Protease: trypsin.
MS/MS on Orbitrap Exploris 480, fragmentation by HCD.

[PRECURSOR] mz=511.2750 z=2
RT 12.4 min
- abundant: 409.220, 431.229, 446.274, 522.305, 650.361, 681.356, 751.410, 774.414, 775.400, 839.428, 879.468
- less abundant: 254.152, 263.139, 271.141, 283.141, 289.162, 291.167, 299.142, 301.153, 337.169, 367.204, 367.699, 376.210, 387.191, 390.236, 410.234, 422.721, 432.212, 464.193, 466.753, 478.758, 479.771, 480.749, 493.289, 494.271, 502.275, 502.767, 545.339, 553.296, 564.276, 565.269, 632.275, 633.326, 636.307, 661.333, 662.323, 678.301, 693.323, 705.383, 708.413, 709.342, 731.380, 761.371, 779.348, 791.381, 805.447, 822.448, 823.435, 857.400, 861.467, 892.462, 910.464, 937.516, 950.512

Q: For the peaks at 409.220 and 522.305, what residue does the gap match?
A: Difference 113.085, in line with leucine or isoleucine (L/I) (residue mass 113.084).

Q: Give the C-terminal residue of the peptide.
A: Arginine (R).

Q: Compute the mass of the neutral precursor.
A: Neutral mass: 1020.535 Da; formula: (m/z − 1.00728) × 2.

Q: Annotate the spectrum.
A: {"b4": 271.141, "ATQ-H2O internal": 283.141, "ATQ internal": 301.153, "y6-H2O++": 367.204, "y6-NH3++": 367.699, "y6++": 376.210, "y3": 409.220, "y8-H2O++": 431.229, "y9-H2O++": 466.753, "prec-H2O++": 502.275, "prec-NH3++": 502.767, "y4": 522.305, "y5": 650.361, "y6": 751.410, "y7": 822.448, "y8-H2O": 861.467, "y8": 879.468, "y9": 950.512}

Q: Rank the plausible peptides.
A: AAGATQLYAR (0.99)

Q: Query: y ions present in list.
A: y3, y4, y5, y6, y7, y8 and y9.

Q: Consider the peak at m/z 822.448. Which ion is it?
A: That peak, m/z 822.448, is y7: the last 7 residues (ATQLYAR), charge 1+.